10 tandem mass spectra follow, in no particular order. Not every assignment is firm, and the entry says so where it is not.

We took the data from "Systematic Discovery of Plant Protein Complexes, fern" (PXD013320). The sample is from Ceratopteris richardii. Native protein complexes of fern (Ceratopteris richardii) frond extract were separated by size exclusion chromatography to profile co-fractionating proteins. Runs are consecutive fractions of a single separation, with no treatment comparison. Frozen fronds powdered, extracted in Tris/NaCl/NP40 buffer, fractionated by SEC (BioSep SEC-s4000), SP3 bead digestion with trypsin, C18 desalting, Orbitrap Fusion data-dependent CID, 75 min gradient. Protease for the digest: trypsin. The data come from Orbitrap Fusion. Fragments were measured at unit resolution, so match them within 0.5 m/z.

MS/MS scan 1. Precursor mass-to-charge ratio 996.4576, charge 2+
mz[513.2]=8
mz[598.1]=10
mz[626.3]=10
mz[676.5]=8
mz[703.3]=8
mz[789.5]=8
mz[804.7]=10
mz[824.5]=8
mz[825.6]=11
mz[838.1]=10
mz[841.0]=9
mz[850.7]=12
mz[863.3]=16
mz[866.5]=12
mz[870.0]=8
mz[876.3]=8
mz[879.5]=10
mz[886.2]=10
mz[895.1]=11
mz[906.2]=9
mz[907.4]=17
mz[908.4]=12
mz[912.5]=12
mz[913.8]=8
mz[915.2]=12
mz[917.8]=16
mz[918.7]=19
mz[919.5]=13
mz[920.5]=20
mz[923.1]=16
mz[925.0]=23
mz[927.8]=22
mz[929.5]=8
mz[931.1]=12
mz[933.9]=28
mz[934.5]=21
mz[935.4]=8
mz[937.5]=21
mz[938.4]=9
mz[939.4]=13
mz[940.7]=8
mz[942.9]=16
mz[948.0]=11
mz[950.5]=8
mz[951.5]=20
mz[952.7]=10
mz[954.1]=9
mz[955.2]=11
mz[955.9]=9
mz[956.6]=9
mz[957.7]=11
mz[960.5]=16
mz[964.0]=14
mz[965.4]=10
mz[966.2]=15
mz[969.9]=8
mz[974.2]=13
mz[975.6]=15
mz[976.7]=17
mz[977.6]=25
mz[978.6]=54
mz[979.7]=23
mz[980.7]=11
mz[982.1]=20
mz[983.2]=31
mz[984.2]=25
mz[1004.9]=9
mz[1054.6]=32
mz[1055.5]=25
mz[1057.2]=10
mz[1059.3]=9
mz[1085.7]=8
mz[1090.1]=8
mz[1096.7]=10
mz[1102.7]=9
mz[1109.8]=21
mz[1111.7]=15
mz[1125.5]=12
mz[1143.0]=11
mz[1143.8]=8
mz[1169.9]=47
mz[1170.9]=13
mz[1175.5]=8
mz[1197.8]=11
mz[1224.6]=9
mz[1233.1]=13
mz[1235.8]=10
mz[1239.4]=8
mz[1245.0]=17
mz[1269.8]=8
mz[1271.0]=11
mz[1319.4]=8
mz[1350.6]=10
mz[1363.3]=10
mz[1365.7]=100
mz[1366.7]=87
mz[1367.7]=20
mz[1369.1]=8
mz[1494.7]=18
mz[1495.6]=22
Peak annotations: y8 = 907.4; y9 +F = 1054.6; y12 +PTI = 1365.7; y13 +E = 1494.7; y15^2 +YI = 886.2; b5 = 626.3; b7 +PT = 824.5; b8 +I = 937.5; b8-18 = 919.5; y8 13C = 908.4; b8 13C = 938.4; y9 13C = 1055.5; y12 13C = 1366.7
Candidate peptides: {"GYYIEPTIFGDVQDDMK via the M+1 peak": "75%"}

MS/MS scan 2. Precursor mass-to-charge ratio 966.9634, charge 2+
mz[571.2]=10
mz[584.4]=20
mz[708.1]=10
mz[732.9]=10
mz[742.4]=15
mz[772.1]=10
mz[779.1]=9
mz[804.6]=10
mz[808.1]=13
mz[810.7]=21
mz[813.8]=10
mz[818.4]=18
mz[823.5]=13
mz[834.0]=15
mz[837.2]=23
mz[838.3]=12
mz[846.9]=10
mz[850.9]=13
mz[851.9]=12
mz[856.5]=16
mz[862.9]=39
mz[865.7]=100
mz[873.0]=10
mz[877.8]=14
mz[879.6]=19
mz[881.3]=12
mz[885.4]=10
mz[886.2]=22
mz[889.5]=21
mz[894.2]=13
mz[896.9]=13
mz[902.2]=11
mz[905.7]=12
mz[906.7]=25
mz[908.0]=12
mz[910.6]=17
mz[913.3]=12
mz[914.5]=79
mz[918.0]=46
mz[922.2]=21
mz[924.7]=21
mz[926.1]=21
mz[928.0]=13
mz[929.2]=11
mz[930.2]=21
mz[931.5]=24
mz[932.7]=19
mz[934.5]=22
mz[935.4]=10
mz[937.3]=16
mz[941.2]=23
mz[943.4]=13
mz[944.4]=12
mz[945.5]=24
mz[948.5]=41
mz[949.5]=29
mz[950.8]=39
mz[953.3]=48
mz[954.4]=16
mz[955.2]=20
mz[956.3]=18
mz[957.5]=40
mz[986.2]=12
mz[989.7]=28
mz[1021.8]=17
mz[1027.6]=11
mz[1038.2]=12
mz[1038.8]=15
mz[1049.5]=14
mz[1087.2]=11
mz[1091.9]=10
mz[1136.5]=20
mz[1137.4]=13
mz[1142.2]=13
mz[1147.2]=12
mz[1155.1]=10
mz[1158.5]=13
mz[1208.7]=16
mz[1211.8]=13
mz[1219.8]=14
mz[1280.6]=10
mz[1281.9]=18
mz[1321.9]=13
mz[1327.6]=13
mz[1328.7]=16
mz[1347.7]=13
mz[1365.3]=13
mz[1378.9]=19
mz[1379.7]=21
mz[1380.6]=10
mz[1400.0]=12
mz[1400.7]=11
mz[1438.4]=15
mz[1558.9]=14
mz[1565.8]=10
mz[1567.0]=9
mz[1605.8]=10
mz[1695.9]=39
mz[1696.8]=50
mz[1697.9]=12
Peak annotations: y8 = 804.6; y11 +FAN = 1136.5; y16 = 1695.9; b8 = 943.4; b12 = 1328.7; parent-18^2 = 957.5; y11 13C = 1137.4; y16 13C = 1696.8
Candidate peptides: {"HVMWGNAFANTVASANNK via the M+1 peak": "40%"}

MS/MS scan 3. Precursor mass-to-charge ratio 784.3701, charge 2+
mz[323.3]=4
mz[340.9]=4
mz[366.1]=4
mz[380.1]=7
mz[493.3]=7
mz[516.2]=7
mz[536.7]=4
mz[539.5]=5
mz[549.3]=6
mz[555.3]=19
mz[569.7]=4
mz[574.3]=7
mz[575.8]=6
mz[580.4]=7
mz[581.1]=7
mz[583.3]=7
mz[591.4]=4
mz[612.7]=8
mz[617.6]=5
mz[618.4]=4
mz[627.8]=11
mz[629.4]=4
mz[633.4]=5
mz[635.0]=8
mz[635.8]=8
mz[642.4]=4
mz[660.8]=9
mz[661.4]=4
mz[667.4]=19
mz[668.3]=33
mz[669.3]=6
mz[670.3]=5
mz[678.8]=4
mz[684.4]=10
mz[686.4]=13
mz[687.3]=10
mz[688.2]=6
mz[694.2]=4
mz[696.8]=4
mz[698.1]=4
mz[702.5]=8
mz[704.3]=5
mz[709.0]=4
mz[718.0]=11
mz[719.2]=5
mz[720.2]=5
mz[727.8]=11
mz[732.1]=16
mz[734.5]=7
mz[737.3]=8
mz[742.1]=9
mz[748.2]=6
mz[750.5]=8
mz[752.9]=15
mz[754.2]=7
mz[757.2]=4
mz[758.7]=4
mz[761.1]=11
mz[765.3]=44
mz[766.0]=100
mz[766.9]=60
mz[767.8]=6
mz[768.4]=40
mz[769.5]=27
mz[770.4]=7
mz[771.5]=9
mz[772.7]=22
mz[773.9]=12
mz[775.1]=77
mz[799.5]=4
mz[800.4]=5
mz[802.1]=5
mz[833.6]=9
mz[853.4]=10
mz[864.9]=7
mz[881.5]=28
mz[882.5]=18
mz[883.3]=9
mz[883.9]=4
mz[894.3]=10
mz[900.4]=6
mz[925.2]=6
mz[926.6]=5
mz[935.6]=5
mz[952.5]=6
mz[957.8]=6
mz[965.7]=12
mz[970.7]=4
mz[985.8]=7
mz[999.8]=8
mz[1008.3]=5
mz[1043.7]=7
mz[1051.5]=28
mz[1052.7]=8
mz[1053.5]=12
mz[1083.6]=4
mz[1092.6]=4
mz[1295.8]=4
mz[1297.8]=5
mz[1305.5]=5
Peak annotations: y4 = 493.3; y5 +S = 580.4; y6 +S = 667.4; y7 +T = 768.4; y8 +I = 881.5; y10 +GL = 1051.5; b5 = 516.2; b7 +GL = 686.4; b8 +I = 799.5; b9 +T = 900.4; b6-18 = 555.3; b7-18 = 668.3; parent-18^2 = 775.1; b7-18 13C = 669.3; y10 13C = 1052.7
Candidate peptides: {"EAADEGLITSSQMSK via the M+1 peak": "99%"}

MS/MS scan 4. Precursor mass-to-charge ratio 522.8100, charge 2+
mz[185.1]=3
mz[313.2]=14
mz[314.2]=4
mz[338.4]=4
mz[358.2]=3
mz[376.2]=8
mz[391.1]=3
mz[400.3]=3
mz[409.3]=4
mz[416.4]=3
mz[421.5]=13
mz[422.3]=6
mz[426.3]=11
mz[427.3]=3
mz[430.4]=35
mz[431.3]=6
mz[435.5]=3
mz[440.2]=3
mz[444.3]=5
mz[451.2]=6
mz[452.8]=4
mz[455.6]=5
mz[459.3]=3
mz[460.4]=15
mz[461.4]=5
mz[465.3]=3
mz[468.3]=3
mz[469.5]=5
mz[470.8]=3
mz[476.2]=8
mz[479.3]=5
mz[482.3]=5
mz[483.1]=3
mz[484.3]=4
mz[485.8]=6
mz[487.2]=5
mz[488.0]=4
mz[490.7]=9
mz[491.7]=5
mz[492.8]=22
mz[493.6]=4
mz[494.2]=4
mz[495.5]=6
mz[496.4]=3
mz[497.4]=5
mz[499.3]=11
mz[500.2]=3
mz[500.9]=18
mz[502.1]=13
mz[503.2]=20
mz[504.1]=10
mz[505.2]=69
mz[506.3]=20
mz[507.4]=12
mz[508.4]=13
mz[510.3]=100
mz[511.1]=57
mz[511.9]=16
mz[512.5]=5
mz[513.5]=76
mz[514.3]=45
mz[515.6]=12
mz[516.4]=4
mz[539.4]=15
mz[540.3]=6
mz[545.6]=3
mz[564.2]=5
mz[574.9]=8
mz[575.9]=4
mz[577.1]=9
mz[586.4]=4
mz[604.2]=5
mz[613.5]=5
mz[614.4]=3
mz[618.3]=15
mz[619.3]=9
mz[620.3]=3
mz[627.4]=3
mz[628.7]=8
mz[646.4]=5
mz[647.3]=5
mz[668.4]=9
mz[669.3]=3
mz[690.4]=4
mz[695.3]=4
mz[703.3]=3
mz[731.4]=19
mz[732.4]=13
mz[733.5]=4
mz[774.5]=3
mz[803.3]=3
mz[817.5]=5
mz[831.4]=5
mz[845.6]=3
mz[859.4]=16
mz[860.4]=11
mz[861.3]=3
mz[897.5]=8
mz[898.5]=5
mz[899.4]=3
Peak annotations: y3 +QTK = 376.2; y4 +E = 505.2; y5 +L = 618.3; y6 +L = 731.4; y7 +Q = 859.4; y7^2 = 430.4; b2 +AI = 185.1; b3 +Q = 313.2; b4 +L = 426.3; b5 +L = 539.4; b6 +E = 668.4; b8 +QT = 897.5; y3-18 = 358.2; y4-18 = 487.2; b4-17 = 409.3; parent-18^2 = 513.5; b4 13C = 427.3; y4 13C = 506.3; b5 13C = 540.3; b6 13C = 669.3; y7 13C = 860.4; b8 13C = 898.5
Candidate peptides: {"AIQLLEQTK via the M+1 peak": "99%"}

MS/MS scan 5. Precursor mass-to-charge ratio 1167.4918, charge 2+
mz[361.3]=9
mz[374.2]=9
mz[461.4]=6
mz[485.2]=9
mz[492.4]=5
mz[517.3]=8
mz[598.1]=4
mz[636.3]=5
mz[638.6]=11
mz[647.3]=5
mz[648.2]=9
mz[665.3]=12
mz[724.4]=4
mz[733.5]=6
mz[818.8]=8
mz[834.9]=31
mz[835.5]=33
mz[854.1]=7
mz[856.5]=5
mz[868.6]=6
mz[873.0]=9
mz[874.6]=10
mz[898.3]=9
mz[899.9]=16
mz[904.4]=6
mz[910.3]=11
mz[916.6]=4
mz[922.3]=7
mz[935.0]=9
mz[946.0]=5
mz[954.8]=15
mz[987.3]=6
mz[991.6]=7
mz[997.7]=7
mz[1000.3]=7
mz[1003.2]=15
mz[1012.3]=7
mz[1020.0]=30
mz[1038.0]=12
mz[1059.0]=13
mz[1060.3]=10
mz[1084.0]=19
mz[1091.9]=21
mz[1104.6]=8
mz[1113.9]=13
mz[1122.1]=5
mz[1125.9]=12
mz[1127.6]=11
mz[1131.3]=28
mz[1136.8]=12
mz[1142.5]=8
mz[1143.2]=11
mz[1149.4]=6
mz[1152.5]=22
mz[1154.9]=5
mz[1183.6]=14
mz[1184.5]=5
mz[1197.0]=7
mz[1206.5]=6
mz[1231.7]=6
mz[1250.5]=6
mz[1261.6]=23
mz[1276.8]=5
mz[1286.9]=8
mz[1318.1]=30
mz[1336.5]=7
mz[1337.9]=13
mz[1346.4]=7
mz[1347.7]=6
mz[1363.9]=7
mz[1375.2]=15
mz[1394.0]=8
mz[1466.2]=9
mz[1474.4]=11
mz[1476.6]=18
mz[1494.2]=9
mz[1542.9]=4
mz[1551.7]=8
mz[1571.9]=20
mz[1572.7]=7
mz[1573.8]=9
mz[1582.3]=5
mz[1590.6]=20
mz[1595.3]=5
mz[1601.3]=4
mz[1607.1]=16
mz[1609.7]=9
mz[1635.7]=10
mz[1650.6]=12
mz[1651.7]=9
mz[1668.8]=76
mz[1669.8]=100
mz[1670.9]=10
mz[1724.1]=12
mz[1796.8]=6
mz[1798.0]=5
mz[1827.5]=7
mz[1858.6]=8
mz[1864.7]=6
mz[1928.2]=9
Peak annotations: y3 +AQR = 374.2; y5 +TY = 638.6; y8 +DED = 997.7; y10 +DA = 1183.6; y14 = 1571.9; y15 +P = 1668.8; y15^2 = 834.9; y20^2 = 991.6; y21^2 +G = 1020.0; b8 = 665.3; b11 +PPG = 916.6; b15 = 1336.5; b8-18 = 647.3; b11-18 = 898.3; y10 13C = 1184.5
Candidate peptides: {"MYGGGAGAPPGAYDADEDTYAQR via the M+1 peak": "99%"}

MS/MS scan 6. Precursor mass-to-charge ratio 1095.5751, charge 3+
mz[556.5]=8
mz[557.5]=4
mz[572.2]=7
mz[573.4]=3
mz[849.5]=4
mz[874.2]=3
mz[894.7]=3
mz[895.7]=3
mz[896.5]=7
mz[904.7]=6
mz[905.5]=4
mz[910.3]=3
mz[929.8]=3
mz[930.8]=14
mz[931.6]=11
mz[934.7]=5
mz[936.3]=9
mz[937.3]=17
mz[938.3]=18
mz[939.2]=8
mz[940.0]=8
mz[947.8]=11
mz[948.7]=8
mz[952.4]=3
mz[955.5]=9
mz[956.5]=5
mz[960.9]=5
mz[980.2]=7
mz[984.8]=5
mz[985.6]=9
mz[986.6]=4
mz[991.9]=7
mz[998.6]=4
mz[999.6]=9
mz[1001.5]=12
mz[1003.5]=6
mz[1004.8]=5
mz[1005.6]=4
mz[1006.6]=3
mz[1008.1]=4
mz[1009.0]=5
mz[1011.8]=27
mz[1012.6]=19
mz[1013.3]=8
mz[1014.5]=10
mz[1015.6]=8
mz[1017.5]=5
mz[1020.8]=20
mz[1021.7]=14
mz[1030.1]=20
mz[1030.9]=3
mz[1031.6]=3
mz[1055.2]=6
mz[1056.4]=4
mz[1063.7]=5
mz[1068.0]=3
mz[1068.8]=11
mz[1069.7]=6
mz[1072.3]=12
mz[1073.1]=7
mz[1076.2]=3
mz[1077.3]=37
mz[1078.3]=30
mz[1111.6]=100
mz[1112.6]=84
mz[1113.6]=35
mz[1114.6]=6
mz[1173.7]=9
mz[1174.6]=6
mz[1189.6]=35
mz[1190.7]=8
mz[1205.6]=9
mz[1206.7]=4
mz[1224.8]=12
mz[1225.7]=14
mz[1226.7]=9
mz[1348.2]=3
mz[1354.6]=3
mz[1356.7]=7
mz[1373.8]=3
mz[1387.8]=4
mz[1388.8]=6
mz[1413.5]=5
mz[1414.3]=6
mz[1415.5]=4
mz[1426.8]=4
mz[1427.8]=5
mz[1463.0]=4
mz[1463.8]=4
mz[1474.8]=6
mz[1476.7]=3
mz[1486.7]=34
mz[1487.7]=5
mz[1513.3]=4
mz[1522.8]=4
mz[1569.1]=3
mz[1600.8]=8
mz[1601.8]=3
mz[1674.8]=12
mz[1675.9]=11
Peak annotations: y9 = 1014.5; y10 +P = 1111.6; y11 +L = 1224.8; y12 +Y = 1387.8; y13 +S = 1474.8; y18^2 = 1055.2; y21^2 +NNL = 1225.7; y25^2 = 1463.0; y10 13C = 1112.6
Candidate peptides: {"M[Oxidation]LVVDPYNNLKYETLSYLPPLTDEQIAK via the M+1 peak": "60%"}

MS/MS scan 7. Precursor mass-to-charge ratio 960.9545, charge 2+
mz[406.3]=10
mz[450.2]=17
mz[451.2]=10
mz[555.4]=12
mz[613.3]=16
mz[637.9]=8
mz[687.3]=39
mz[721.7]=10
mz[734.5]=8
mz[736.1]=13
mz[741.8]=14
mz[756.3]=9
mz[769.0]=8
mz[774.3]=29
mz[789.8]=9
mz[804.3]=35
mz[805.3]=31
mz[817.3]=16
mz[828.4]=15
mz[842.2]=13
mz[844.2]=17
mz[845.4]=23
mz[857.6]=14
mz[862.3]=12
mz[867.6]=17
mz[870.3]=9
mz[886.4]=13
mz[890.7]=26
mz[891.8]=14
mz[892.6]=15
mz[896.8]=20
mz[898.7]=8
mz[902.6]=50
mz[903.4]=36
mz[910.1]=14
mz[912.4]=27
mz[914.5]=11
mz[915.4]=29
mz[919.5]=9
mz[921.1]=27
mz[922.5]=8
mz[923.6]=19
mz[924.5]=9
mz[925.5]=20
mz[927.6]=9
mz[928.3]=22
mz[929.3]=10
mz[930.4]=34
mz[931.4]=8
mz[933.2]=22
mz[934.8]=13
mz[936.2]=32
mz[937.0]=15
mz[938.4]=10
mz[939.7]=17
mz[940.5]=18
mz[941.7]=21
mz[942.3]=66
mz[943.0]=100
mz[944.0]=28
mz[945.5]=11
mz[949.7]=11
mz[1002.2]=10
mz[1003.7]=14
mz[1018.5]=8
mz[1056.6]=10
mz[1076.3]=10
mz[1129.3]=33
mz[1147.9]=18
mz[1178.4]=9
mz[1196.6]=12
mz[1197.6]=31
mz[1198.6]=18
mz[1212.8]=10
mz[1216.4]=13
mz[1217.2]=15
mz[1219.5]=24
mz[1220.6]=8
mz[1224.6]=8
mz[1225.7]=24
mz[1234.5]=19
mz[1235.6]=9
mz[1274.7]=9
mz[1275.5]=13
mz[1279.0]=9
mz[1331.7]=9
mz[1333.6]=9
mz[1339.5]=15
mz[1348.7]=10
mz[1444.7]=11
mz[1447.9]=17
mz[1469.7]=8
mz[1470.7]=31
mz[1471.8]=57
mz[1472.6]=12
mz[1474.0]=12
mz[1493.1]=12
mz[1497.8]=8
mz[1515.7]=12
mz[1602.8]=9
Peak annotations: y4 = 406.3; y7 +PLA = 687.3; y8 +S = 774.3; y9 +A = 845.4; y10 +G = 902.6; y13 +DTT = 1219.5; y14 +E = 1348.7; y19^2 = 925.5; b8 = 817.3; b13 = 1234.5; b15 +PL = 1444.7; b16 +A = 1515.7; b17 +S = 1602.8; y8-18 = 756.3; b13-18 = 1216.4; y10 13C = 903.4; y13 13C = 1220.6; b13 13C = 1235.6
Candidate peptides: {"ATETAVEDTTGASPLASN[Deamidated]GK": "95%"}

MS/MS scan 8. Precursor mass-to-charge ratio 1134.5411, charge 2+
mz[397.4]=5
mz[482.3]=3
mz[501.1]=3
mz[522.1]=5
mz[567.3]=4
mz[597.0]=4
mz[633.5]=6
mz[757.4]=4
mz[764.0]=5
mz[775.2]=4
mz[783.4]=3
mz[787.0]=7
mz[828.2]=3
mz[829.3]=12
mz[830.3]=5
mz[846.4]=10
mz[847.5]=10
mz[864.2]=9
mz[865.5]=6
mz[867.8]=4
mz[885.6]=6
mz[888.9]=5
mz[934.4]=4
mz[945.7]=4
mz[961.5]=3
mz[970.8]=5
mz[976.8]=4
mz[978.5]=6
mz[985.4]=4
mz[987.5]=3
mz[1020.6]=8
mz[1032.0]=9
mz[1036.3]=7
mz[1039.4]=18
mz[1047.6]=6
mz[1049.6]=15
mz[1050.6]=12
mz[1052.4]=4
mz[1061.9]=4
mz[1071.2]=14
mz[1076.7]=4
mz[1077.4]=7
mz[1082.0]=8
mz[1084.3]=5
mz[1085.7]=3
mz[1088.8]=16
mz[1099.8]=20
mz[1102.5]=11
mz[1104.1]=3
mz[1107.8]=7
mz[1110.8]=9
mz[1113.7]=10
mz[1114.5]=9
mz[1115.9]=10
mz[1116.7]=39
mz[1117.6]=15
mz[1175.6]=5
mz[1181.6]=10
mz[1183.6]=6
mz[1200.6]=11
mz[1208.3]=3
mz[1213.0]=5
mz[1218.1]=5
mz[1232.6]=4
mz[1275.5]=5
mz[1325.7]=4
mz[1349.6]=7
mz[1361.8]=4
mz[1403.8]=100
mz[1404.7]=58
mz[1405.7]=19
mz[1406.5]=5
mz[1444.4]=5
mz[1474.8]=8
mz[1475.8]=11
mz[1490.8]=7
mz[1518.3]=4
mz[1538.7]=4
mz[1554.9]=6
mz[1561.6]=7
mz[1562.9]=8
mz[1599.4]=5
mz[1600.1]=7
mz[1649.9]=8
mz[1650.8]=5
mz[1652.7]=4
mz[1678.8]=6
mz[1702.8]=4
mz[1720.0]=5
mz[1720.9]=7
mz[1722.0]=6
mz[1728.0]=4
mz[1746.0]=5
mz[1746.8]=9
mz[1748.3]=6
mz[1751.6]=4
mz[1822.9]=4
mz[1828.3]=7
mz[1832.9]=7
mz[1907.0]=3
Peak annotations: y7 = 865.5; y9 +GQ = 1050.6; y13 = 1404.7; y14 +A = 1475.8; y15 +S = 1562.9; y16 +S = 1649.9; y17 +A = 1720.9; b10 = 961.5; b14 = 1275.5; b15 +Q = 1403.8; b18 +TIQ[Deamidated] = 1746.8; y11-18 = 1232.6; y17-18 = 1702.8; b9-18 = 846.4; b12-18 = 1113.7; b13-18 = 1200.6; y13 13C = 1405.7; y16 13C = 1650.8; y17 13C = 1722.0
Candidate peptides: {"NFTGQASSAPGISGQTIQ[Deamidated]ESMR": "60%", "NFTGQASSAPGISGQTIQESMR via the M+1 peak": "30%"}

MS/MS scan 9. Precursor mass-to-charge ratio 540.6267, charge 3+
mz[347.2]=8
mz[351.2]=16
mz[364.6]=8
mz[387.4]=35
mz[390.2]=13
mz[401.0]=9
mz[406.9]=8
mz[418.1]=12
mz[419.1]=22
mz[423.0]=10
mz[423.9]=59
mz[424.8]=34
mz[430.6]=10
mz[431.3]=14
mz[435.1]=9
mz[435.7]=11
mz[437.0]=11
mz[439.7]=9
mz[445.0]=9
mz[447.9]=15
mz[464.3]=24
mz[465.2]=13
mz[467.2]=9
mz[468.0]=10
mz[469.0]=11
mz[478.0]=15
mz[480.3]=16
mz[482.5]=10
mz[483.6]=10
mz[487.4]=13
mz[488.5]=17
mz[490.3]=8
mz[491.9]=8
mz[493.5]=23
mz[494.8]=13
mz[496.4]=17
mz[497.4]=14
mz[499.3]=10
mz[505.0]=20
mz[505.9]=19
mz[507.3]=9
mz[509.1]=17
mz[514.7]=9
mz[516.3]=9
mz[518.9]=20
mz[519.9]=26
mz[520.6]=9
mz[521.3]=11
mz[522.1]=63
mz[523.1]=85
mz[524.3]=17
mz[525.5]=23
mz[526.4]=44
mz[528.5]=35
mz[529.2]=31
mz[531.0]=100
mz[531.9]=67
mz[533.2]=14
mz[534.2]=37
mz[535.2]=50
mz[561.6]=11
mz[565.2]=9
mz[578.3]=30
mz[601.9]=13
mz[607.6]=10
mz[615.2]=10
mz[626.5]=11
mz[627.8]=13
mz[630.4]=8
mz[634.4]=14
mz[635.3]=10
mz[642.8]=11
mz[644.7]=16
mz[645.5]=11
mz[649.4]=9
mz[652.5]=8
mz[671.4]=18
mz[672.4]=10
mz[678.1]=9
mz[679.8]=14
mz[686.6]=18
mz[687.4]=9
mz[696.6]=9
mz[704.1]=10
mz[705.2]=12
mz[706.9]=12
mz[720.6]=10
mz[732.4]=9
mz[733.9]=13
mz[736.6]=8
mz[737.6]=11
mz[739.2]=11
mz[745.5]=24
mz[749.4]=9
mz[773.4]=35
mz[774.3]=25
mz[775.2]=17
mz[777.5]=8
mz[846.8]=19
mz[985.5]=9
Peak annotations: y3 +FGK = 351.2; y4 +I = 464.3; y5 +A = 535.2; y6 +V = 634.4; y7 +D = 749.4; y8^2 +P = 423.9; y9^2 +E = 488.5; y13^2 = 736.6; b6 = 773.4; b6^2 = 387.4; b7^2 +P = 435.7; b8 +D = 985.5; b8^2 = 493.5
Candidate peptides: {"FFHIVEPDVAIFGK via the M+1 peak": "99%"}

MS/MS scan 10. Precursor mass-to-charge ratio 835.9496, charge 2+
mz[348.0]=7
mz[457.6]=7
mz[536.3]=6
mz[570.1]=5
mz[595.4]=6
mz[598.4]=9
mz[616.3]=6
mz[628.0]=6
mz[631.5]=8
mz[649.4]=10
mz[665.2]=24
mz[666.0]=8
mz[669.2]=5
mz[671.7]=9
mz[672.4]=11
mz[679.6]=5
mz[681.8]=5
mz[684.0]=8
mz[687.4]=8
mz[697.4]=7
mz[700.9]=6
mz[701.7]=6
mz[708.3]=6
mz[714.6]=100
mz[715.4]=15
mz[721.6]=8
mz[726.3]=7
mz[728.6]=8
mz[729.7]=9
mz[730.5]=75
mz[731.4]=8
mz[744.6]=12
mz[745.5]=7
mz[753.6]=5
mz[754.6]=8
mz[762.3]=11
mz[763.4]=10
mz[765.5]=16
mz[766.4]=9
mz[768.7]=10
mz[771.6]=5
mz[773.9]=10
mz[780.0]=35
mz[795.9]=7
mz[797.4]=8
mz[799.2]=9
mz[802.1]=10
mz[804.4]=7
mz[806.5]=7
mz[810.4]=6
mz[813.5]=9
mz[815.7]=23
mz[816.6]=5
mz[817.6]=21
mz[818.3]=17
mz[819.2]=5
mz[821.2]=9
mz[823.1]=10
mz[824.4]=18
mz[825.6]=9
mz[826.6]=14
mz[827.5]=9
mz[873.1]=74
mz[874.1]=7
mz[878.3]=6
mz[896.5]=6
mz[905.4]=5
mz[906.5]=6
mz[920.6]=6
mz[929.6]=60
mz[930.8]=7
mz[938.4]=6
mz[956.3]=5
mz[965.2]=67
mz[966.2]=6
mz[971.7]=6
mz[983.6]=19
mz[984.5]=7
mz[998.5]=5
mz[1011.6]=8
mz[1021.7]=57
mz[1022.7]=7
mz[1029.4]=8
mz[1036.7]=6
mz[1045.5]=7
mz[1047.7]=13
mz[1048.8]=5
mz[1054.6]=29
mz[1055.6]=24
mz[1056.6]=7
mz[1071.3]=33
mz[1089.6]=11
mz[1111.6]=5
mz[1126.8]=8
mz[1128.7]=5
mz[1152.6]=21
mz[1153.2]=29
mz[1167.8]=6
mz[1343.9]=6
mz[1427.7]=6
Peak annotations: y5 = 595.4; y7 +GI = 765.5; y8 +M = 896.5; y9 +S = 983.6; y10 +A = 1054.6; y11 +I = 1167.8; y13 +PY = 1427.7; y13^2 = 714.6; b5 = 616.3; b6 +A = 687.4; b8 +SM = 905.4; y10-18 = 1036.7; b5-18 = 598.4; a10 = 1047.7; parent-18^2 = 826.6; y7 13C = 766.4; y9 13C = 984.5; y10 13C = 1055.6
Candidate peptides: {"ELPYIASMGIYVVSK via the M+1 peak": "99%"}